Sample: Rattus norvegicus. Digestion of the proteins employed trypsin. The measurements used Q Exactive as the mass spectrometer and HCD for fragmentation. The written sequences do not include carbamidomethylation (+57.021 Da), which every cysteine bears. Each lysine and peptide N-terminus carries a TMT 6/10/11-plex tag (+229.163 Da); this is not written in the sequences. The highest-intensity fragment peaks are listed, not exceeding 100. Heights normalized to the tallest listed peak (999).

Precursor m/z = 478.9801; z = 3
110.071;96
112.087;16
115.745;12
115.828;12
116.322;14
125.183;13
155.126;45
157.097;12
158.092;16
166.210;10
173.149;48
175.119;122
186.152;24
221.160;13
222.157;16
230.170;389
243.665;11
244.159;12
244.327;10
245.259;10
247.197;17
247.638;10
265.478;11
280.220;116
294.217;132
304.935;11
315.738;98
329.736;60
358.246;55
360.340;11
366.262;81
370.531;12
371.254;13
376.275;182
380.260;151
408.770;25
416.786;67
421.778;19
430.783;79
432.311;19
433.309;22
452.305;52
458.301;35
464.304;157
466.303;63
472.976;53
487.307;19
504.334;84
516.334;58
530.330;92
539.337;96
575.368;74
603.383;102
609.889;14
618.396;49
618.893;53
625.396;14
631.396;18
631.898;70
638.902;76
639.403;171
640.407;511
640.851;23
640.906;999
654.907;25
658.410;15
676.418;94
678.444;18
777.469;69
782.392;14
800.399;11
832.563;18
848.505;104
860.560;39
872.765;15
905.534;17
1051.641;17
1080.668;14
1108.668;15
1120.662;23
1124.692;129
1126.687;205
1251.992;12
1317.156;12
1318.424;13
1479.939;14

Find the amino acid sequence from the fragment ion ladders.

Neutral mass 1433.918 Da (precursor m/z 478.9801, 3+).

Stepping through the y ions from the C-terminus, beginning from water plus a proton (19.018):
y1 376.275: +357.257 = K(+229.16)
y2 504.334: +128.059 = Q
y3 575.368: +71.034 = A
y4 676.418: +101.050 = T
y5 777.469: +101.051 = T
y6 848.505: +71.036 = A
Last y ion to whole peptide (MH+): 586.42 = K(+229.16) with the terminal +229.16

Matched peptide: KATTAQK. Calculated mass: 1433.917 Da.

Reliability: near certain, 99%
Ion assignments:
376.28	y1
504.33	y2
575.37	y3
676.42	y4
777.47	y5
848.51	y6
294.22	b1++
329.74	b2++
380.26	b3++
860.56	b4
430.78	b4++
466.30	b5++
530.33	b6++
487.31	y2-NH3
244.16	y2-NH3++
658.41	y4-H2O
371.25	b3-H2O++
421.78	b4-H2O++
832.56	a4
472.98	parent-H2O+++
230.17	tag ion